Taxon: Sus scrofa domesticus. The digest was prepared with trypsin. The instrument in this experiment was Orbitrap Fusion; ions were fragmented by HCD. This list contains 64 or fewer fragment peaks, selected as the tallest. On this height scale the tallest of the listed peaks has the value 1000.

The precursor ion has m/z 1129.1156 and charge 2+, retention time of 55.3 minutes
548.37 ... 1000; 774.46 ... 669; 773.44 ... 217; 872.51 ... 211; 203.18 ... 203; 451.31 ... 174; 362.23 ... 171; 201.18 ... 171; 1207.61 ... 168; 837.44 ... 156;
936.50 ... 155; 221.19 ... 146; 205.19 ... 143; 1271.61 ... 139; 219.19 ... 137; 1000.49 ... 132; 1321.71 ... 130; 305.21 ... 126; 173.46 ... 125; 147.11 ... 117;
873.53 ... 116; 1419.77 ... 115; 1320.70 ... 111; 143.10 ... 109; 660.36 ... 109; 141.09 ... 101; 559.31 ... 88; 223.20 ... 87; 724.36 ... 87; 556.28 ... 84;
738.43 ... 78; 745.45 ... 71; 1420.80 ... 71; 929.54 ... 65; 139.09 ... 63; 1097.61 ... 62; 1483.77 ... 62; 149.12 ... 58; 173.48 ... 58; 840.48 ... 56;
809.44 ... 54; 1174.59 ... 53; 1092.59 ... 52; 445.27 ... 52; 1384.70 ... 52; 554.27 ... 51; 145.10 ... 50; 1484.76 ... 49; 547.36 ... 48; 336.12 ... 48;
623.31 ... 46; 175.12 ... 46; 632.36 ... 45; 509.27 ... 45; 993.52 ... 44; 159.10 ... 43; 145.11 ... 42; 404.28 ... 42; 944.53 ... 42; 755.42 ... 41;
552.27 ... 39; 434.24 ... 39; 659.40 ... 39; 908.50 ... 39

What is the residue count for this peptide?
15 amino acid residues.

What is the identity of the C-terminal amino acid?
K, that is, lysine.

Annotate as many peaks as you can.
- b1, 362.23
- b2-CH4SO, 445.27
- y1, 451.31
- b2, 509.27
- y2, 548.37
- b3-CH4SO, 559.31
- b3, 623.31
- y3-H2O, 659.40
- b4-CH4SO, 660.36
- b4, 724.36
- b5-CH4SO, 773.44
- y4, 774.46
- y12-NH3 2+, 809.44
- b5, 837.44
- b6-CH4SO, 872.51
- y5, 873.53
- b6, 936.50
- b7, 993.52
- b8-CH4SO, 1092.59
- b9-CH4SO, 1207.61
- b9, 1271.61
- b10-CH4SO, 1320.70
- y9, 1321.71
- b10, 1384.70
- b11-CH4SO, 1419.77
- y10, 1420.80
- b11, 1483.77

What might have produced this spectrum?
1. [iTRAQ8plex]-GM[Oxidation]NTLVGYDLVPEPK[iTRAQ8plex] (prob. 99%)

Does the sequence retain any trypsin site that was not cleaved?
No site was missed.

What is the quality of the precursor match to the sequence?
Error -5.3 ppm vs. calculated m/z 1129.1215.